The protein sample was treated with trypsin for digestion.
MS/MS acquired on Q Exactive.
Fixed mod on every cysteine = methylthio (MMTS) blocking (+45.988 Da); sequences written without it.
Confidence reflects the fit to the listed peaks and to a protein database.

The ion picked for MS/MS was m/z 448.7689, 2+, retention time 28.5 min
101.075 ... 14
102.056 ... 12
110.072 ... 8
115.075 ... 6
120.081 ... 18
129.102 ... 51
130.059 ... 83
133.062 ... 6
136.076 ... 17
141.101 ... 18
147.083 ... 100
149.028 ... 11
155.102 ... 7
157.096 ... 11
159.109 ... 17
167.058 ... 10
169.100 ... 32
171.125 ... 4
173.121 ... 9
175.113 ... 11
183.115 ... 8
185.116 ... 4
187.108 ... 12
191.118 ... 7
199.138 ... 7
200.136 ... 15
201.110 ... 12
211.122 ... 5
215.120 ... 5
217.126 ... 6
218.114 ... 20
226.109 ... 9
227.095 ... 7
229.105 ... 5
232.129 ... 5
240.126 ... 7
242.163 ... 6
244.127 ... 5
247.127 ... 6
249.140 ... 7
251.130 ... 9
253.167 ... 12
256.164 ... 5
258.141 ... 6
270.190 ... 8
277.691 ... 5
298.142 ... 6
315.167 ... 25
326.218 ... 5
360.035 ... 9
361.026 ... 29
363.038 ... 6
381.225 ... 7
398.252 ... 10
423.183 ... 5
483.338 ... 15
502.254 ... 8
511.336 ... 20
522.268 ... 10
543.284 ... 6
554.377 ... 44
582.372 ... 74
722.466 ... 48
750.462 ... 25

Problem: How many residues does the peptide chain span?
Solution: A total of 8 residues.

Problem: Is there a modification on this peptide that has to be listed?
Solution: The answer is no.

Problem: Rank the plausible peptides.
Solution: LRQLAPAQ
Confidence: confident, 99%

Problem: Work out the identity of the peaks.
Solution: [(218.114, "y_2"), (253.167, "b_2-NH3"), (270.190, "b_2"), (298.142, "y_3-NH3"), (315.167, "y_3"), (381.225, "b_3-NH3"), (398.252, "b_3"), (483.338, "a_4"), (511.336, "b_4"), (554.377, "a_5"), (582.372, "b_5"), (722.466, "a_7"), (750.462, "b_7")]

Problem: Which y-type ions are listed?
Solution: y2 and y3.